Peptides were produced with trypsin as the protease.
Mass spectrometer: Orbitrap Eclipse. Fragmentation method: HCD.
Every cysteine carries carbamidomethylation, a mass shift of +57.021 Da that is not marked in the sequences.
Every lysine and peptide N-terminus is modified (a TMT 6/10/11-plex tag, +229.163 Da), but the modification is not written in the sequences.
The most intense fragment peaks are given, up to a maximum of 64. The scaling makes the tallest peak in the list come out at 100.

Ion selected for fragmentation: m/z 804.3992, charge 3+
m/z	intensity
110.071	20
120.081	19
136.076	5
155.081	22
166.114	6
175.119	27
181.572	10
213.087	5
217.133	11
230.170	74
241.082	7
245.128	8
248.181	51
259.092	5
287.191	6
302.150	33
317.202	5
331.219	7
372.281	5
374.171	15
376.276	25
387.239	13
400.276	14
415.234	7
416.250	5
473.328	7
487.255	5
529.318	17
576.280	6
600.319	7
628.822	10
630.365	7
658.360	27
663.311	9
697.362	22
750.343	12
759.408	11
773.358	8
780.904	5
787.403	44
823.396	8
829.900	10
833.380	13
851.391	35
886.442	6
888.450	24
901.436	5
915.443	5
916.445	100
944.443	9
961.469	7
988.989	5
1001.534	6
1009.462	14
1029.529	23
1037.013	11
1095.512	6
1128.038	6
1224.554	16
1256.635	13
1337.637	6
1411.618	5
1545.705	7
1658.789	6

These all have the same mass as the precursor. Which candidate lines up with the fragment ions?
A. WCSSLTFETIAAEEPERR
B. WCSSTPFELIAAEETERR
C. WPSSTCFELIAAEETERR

Candidate B.

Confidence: high
Assigned peaks: 120.081 [immonium F] | 166.114 [y2 2+] | 175.119 [y1] | 230.170 [intact tag] | 331.219 [y2] | 416.250 [b1] | 576.280 [b2] | 663.311 [b3] | 750.343 [b4] | 780.904 [y13 2+] | 823.396 [a5] | 833.380 [b5-H2O] | 851.391 [b5] | 944.443 [y8-NH3] | 961.469 [y8] | 1095.512 [b7] | 1224.554 [b8] | 1337.637 [b9]